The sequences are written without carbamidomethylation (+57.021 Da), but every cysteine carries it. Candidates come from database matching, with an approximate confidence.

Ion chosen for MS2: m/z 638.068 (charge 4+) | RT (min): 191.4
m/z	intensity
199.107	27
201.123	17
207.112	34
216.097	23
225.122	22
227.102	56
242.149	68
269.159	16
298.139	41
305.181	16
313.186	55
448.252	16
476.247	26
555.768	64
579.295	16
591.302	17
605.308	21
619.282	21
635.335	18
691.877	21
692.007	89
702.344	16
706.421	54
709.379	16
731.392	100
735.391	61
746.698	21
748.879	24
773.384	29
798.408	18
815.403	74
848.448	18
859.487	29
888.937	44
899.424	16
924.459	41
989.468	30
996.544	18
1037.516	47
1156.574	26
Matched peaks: 305.181 y(3), 731.392 y(7), 859.487 y(8), 996.544 y(9), 1156.574 y(10), 635.335 y(11)++, 691.877 y(12)++, 735.391 y(13)++, 815.403 y(14)++, 888.937 y(15)++, 924.459 y(16)++, 1037.516 y(18)++, 692.007 y(18)+++, 242.149 b(2), 313.186 b(3), 476.247 b(4), 702.344 b(6), 773.384 b(7), 201.123 y(2)-NH3, 225.122 b(2)-NH3, 448.252 a(4), 199.107 internal-PE-CO, 227.102 internal-PE, 298.139 internal-PEA
Candidate: IQAYPEAFCSILCHKPESLSAK
How sure: firm, 99%
Molecular formula: C113H177N29O34S2
Bond coverage: 14 of 21

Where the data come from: The sample under study is from Homo sapiens. The sample: strain: K562; treatment: none (nuclear proteome); extract: nuclear extract, FASP digest; method: label-free, SAX fractionation; fraction: SAX pH 8. The proteins underwent trypsin digestion. Fragmentation technique: HCD.